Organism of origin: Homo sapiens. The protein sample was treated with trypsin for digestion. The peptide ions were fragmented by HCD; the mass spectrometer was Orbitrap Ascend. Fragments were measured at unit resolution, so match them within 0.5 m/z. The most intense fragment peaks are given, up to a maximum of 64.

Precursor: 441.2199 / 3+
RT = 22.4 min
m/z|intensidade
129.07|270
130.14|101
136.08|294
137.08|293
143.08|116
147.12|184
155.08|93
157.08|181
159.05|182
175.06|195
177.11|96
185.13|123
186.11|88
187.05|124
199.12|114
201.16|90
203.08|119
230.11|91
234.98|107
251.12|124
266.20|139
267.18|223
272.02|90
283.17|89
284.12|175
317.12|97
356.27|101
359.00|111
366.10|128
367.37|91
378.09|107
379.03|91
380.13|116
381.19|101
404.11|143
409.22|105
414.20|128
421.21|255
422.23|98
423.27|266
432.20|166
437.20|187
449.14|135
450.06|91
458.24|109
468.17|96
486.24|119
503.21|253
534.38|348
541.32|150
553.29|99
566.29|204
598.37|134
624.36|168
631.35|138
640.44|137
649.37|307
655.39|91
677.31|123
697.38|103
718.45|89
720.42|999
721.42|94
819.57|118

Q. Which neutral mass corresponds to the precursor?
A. 1320.638 Da. Working: subtract the proton mass 1.00728 from the m/z, then multiply by 3.

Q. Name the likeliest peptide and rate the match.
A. VSSDNVADLHEK[+8.0142]
Chance of being right: 99%
Next best: none

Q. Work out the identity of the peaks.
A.
155.08,y1
284.12,y2
421.21,y3
534.38,y4
649.37,y5
720.42,y6
187.05,b2
503.21,b5
266.20,y2-H2O
267.18,y2-NH3
631.35,y5-H2O
486.24,b5-NH3
422.23,y3 iso1
721.42,y6 iso1

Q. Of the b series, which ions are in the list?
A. b2 and b5.

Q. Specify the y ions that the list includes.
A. y1, y2, y3, y4, y5 and y6.

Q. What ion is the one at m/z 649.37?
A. That's y5 at m/z 649.37, in other words the last 5 residues (DLHEK), charge 1+.